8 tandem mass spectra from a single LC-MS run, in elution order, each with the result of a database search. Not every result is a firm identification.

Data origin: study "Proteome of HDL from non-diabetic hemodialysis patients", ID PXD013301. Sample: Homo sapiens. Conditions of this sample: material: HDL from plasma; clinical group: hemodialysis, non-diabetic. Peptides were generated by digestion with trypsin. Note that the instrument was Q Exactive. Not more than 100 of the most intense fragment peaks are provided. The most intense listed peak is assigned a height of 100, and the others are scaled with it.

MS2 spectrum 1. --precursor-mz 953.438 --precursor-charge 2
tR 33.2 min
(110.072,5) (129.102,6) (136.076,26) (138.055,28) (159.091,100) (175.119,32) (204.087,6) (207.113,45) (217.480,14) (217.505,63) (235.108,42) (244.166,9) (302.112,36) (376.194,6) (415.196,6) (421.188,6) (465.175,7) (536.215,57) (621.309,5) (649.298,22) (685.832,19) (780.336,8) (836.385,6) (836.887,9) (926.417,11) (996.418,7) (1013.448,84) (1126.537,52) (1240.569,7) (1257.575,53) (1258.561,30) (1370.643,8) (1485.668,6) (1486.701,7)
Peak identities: y1 +R (175.119), y3 +SN (376.194), y7 (926.417), y8 +S (1013.448), y9 +I (1126.537), y10 +M (1257.575), y11 +I (1370.643), y11++ (685.832), y12 +D (1485.668), y13++ +W (836.385), b2 +AY (235.108), b3 +W (421.188), b4 +D (536.215), b5 +I (649.298), b6 +M (780.336), y8-NH3 (996.418), a2 (207.113), internal WD (302.112), internal WDI (415.196), internal YWD (465.175), Imm-H (110.072), Imm-Y (136.076), Imm-W (159.091), y13++ 13C (836.887)
Sequences that fit:
* AYWDIMISNH[+57.0215]QNSNR - favoured

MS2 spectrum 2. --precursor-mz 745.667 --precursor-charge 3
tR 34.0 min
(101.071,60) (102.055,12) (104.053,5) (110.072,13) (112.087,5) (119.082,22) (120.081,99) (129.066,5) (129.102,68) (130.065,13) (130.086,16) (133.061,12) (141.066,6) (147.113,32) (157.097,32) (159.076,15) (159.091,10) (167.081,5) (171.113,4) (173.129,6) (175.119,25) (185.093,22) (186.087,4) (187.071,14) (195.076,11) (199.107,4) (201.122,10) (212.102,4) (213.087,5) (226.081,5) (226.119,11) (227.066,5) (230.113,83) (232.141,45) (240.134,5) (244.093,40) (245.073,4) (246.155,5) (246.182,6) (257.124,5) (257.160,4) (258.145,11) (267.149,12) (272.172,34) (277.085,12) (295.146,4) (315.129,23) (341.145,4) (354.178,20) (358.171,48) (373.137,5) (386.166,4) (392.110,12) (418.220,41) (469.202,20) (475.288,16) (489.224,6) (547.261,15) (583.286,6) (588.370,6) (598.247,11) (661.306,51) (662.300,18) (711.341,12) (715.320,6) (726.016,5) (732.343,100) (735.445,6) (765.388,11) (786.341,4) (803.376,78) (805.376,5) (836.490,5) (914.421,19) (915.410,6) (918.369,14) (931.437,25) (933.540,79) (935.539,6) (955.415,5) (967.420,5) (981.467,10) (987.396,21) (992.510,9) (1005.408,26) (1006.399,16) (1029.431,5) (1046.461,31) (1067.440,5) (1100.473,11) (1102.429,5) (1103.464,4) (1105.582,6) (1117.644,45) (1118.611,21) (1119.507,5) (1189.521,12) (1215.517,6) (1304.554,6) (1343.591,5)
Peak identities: y1 +R (175.119), y2 +G (232.141), y3 +W (418.220), y4 +E (547.261), y5 +N (661.306), y6 +A (732.343), y7 +A (803.376), y8 +Q (931.437), y9 +D (1046.461), b2 +FF (295.146), b4 +GH (489.224), b8 (918.369), b9 +S (1005.408), b11 +LA (1189.521), b12 +D (1304.554), y6-NH3 (715.320), y8-NH3 (914.421), y9-NH3 (1029.431), b9-H2O (987.396), b10-H2O (1100.473), a2 (267.149), internal AAN (257.124), internal GAE[+57.0215] (315.129), internal AE[+57.0215]D (373.137), internal ADQA (386.166), Imm-Q (101.071), Imm-E (102.055), Imm-H (110.072), Imm-R-NH3 (112.087), Imm-F (120.081), Imm-W (159.091)
Sequences that fit:
* FFGHGAE[+57.0215]DSLADQAANEWGR - uncertain
* FFGHGAED[+57.0215]SLADQAANEWGR - outside chance
* FFGH[+57.0215]GAEDSLADQAANEWGR - outside chance
Same sequence; the site is what is uncertain.

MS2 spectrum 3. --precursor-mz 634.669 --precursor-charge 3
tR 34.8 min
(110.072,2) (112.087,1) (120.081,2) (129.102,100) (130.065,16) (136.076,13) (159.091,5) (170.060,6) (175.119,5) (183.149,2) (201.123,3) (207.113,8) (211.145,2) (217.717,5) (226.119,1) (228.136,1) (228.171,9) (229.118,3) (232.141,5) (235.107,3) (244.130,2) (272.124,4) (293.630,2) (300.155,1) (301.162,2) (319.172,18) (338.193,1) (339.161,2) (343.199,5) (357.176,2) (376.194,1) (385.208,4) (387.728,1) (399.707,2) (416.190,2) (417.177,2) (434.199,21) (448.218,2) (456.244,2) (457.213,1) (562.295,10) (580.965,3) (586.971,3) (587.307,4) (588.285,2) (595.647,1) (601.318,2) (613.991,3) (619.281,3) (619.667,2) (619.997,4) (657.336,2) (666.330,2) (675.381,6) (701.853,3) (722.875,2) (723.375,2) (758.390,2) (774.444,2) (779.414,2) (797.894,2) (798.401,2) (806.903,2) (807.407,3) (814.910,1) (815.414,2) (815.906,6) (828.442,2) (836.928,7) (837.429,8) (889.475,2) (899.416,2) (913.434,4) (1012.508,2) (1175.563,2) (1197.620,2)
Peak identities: y1 +R (175.119), y2 +G (232.141), y3 +S (319.172), y4 +D (434.199), y5 +K (562.295), y6 +L (675.381), y6++ (338.193), y7 +V (774.444), y7++ (387.728), y8 +D[+23.9581] (913.434), y9 +V (1012.508), y10 +Y (1175.563), y10++ (588.285), b2 +VK (228.171), b3 +D (343.199), y3-H2O (301.162), y4-H2O (416.190), y4-NH3 (417.177), y8-H2O++ (448.218), b2-NH3 (211.145), internal DLA (300.155), Imm-R-NH3 (112.087), Imm-Y (136.076)
Sequences that fit:
* VKDLATVYVDVLKDSGR with an aluminium ion in place of three protons (+23.958 Da); the site is not settled - probable
Organism: Homo sapiens

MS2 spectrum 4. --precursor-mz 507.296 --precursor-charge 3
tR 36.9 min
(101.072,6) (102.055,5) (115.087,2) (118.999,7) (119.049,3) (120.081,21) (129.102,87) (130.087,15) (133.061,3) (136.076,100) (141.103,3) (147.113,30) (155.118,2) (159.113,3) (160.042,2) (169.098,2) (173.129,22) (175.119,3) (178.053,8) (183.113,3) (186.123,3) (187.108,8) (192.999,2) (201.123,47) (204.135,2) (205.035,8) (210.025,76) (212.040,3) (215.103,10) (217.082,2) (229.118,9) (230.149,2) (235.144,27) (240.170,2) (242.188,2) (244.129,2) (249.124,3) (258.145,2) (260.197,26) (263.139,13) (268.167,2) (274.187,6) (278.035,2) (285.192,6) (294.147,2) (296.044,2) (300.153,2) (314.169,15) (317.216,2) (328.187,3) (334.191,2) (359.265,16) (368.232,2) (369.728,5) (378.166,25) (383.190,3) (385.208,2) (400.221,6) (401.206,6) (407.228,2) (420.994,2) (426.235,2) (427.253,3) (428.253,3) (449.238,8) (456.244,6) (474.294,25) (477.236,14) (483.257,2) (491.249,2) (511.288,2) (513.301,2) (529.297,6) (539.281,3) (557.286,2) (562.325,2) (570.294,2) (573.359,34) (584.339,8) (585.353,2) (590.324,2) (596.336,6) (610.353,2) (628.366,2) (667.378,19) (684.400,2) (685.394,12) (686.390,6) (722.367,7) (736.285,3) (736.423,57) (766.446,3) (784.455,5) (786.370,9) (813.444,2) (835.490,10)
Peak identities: y1 +K (147.113), y2 +L (260.197), y3 +V (359.265), y4 +D (474.294), y5 +V (573.359), y6 +Y (736.423), y7 +V (835.490), b2 +[+57.0215]-VK (285.192), b3 +D (400.221), b4 +L (513.301), b5 +A (584.339), b7 +TV (784.455), y1-NH3 (130.087), y2-H2O (242.188), b2-NH3 (268.167), b3-NH3 (383.190), b6-H2O (667.378), b6-H2O++ (334.191), b7-H2O (766.446), a1 (129.102), internal TV-CO (173.129), internal TV-H2O (183.113), internal VD-CO (187.108), internal TV (201.123), internal VD (215.103), internal DL (229.118), internal VY-CO (235.144), internal KD (244.129), internal VY (263.139), internal DLA (300.153), internal VDV (314.169), internal DVL (328.187), internal YVD (378.166), internal DLAT (401.206), internal VDVL (427.253), internal KDLA (428.253), internal VYVD (477.236), Imm-Y (136.076)
Sequences that fit:
* [+57.0215]-VKDLATVYVDVLK - uncertain
* VK[+57.0215]DLATVYVDVLK - outside chance
Same sequence; the site is what is uncertain.

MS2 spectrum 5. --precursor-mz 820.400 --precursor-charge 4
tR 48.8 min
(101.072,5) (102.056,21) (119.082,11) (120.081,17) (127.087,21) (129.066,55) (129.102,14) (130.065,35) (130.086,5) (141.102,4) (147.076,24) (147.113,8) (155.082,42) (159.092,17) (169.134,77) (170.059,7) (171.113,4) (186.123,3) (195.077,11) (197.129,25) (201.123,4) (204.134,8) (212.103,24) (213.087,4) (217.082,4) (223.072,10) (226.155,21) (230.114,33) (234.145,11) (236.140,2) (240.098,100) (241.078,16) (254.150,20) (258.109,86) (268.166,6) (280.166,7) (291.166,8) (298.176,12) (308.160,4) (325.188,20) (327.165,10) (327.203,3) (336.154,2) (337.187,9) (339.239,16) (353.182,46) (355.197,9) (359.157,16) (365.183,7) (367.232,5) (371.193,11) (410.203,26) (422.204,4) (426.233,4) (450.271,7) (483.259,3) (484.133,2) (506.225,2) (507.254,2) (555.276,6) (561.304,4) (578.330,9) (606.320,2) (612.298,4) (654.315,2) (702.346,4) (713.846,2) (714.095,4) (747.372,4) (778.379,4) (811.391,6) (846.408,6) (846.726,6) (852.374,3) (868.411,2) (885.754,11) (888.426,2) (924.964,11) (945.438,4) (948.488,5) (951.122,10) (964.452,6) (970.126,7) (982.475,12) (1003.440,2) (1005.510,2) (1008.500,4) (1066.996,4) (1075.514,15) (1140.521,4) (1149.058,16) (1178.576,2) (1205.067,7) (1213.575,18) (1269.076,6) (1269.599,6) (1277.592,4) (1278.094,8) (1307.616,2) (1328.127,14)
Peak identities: y1 +K (147.113), y2 +S (234.145), y3 +M (365.183), y6 +RQE (778.379), y8 +GL (948.488), y10 +TE (1178.576), y11 +E (1307.616), y11++ (654.315), y13++ +EK[+57.0215] (811.391), y15++ +NL (924.964), y17++ +WD (1075.514), y18++ +F (1149.058), y19++ +E (1213.575), y20++ +Q (1277.592), y21++ +T (1328.127), y21+++ (885.754), y23+++ +PV (951.122), y24+++ +G (970.126), b2 +EQ (258.109), b3 +L (371.193), b9 (982.475), y1-H2O (129.102), y1-NH3 (130.086), y17-NH3++ (1066.996), y18-NH3++ (1140.521), y19-NH3++ (1205.067), y20-NH3++ (1269.076), b2-H2O (240.098), b2-NH3 (241.078), b3-H2O (353.182), b4-H2O (410.203), b5-H2O (507.254), b6-H2O (606.320), a1 (102.056), a2 (230.114), internal GP-CO (127.087), internal GP (155.082), internal PV-CO (169.134), internal LG (171.113), internal PV (197.129), internal VT (201.123), internal GPV (254.150), internal LGP (268.166), internal PVT-H2O (280.166), internal PVT (298.176), internal GPVT (355.197), internal TQE (359.157), internal LGPV (367.232), internal PVTQ (426.233), internal TQEF (506.225), internal PVTQE (555.276), internal PVTQEF (702.346), Imm-Q (101.072), Imm-F (120.081), Imm-W (159.092), y20++ 13C (1278.094)
Sequences that fit:
* EQLGPVTQEFWDNLEK[+57.0215]ETEGLRQEMSK - uncertain
* EQLGPVTQEFWDNLE[+57.0215]KETEGLRQEMSK - outside chance
Same sequence; the site is what is uncertain.

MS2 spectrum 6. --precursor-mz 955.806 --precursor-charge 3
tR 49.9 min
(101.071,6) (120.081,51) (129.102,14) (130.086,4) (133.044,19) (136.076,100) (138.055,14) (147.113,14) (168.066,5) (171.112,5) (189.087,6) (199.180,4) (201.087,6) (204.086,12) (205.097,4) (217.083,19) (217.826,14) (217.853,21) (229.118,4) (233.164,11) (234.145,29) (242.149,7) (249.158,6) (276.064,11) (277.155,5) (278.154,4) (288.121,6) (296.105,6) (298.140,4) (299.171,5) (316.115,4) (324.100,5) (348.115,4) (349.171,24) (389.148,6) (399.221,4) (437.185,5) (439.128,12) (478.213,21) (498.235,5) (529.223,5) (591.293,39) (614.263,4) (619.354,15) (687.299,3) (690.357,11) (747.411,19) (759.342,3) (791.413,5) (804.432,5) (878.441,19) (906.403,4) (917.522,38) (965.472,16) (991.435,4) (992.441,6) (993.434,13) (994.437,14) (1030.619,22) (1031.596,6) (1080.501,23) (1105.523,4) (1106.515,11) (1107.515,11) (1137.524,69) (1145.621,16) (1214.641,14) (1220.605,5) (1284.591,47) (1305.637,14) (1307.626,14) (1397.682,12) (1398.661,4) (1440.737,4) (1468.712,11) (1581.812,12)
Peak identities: y1 +K (147.113), y2 +S (234.145), y3 +D (349.171), y4 +E (478.213), y5 +L (591.293), y6 +V (690.357), y7 +T (791.413), y8 +S (878.441), y9 +S (965.472), y10 +N[+0.9840] (1080.501), y11 +G (1137.524), y12 +F (1284.591), y13 +L (1397.682), b5 (619.354), b6 +Q (747.411), b7 +G (804.432), b8 +L (917.522), b10 +ID (1145.621), b11 +C[+57.0215] (1305.637), b12 +Y (1468.712), b13 +L (1581.812), y1-H2O (129.102), y1-NH3 (130.086), b23-H2O++ (1307.626), internal GL (171.112), internal ST (189.087), internal FG (205.097), internal ID (229.118), internal LQ (242.149), internal YL-CO (249.158), internal DC[+57.0215] (276.064), internal YL (277.155), internal C[+57.0215]Y-CO (296.105), internal LQG (299.171), internal C[+57.0215]Y (324.100), internal IDC[+57.0215] (389.148), internal GLID (399.221), internal C[+57.0215]YL (437.185), internal DC[+57.0215]Y (439.128), Imm-Q (101.071), Imm-F (120.081), Imm-C(cam) (133.044), Imm-Y (136.076)
Sequences that fit:
* SRVYLQGLIDC[+57.0215]YLFGN[+0.9840]SSTVLEDSK - secure
Matched intensity: 74%
Organism: Homo sapiens

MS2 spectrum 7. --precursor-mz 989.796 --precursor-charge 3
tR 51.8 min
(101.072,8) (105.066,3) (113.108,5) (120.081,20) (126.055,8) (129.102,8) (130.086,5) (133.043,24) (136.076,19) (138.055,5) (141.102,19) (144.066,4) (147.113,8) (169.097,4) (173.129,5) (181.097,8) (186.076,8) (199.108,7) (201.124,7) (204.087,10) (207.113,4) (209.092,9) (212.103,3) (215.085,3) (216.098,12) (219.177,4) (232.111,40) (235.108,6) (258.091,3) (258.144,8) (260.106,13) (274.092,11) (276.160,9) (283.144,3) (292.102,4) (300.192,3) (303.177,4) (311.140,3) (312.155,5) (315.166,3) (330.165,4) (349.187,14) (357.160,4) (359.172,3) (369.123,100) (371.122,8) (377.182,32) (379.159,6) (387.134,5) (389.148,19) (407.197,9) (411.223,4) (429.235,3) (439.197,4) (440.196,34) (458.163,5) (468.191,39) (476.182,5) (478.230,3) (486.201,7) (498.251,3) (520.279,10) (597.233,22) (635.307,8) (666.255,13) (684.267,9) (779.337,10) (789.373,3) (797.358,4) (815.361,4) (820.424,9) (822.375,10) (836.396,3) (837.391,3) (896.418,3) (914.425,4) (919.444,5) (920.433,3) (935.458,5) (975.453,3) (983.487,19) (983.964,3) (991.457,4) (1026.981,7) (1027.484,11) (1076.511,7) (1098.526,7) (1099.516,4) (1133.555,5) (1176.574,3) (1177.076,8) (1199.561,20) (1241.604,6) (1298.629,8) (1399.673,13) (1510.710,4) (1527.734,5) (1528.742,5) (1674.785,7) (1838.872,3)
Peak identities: y1 +K (147.113), y2 +E (276.160), y3 +M (407.197), y4 +L (520.279), y5 +D (635.307), y7 +GK (820.424), y8 +Y (983.487), y9 +D (1098.526), y10 +T (1199.561), y11 +V (1298.629), y12 +T (1399.673), y13 +Q (1527.734), y14 +F (1674.785), y15++ +Y (919.444), y16++ +Q[+0.9840] (983.964), y17++ +S (1027.484), y19++ +LV (1133.555), y20++ +S (1177.076), y21++ +E (1241.604), b3 +EPC[+57.0215] (387.134), b4 +V (486.201), b7 +ESL (815.361), b8 +V (914.425), y1-H2O (129.102), y1-NH3 (130.086), y2-H2O (258.144), y13-NH3 (1510.710), y16-NH3++ (975.453), b2-H2O (209.092), b3-H2O (369.123), b4-H2O (468.191), b5-H2O (597.233), b6-H2O (684.267), b7-H2O (797.358), b8-H2O (896.418), a2 (199.108), internal SL-CO (173.129), internal SL (201.124), internal C[+57.0215]V-CO (232.111), internal PC[+57.0215] (258.091), internal C[+57.0215]V (260.106), internal YF-CO (283.144), internal SLV (300.192), internal YF (311.140), internal ESL-H2O (312.155), internal ESL (330.165), internal YGK (349.187), internal PC[+57.0215]V (357.160), internal FQT-H2O (359.172), internal FQT (377.182), internal C[+57.0215]VE (389.148), internal VESL (429.235), internal YFQ (439.197), internal C[+57.0215]VES (476.182), Imm-Q (101.072), Imm-F (120.081), Imm-C(cam) (133.043), Imm-Y (136.076), y13 13C (1528.742)
Sequences that fit:
* EPC[+57.0215]VESLVSQ[+0.9840]YFQTVTDYGKDLMEK - favoured
* EPC[+57.0215]VESLVSQYFQTVTDYGKDLMEK with an M+1 precursor - outside chance
Either deamidation, or the instrument picked a heavier isotope.
Organism: Homo sapiens

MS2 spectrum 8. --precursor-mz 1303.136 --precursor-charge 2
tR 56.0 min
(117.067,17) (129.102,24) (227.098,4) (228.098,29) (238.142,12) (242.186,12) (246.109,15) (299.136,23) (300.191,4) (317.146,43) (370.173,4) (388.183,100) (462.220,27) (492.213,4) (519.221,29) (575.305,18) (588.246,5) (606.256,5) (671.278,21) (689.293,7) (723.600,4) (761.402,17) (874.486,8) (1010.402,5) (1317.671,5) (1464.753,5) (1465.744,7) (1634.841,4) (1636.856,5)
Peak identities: y4 (462.220), y5 +L (575.305), y7 +SV (761.402), y8 +L (874.486), y12 (1317.671), y13 +F (1464.753), y15 +GI (1634.841), b2 +[+57.0215]-ST (246.109), b3 +A (317.146), b4 +A (388.183), b5 +M (519.221), b6 +S (606.256), b2-H2O (228.098), b3-H2O (299.136), b4-H2O (370.173), b6-H2O (588.246), b7-H2O (689.293), a1 (117.067), internal LK (242.186), internal VLS (300.191), y13 13C (1465.744)
Sequences that fit:
* [+57.0215]-STAAMSTYTGIFTDQVLSVLKGEE - favoured